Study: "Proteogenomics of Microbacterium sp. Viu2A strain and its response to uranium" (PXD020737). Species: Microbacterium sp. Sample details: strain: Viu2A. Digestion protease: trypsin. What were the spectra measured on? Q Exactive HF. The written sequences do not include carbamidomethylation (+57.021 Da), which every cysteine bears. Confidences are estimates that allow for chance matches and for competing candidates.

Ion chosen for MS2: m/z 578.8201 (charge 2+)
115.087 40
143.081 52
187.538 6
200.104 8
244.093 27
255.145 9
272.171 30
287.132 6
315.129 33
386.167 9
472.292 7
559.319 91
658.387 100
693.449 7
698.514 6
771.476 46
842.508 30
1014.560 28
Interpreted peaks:
mz,ion
272.171,y2 +PR
472.292,y4 +TV
559.319,y5 +S
658.387,y6 +V
771.476,y7 +L
842.508,y8 +A
1014.560,y10 +GD
143.081,b2 +AA
200.104,b3 +G
315.129,b4 +D
386.167,b5 +A
255.145,y2-NH3
115.087,a2
287.132,a4
244.093,AGD internal
Candidates, best first:
1) AAGDALVSTVPR (confidence 99%)
PTMs: none; Chemical formula: C49H85N15O17; Precursor mass error: +0.7 ppm; Matched intensity: 96%; Residues whose order the peaks leave open: T9-V10, P11-R12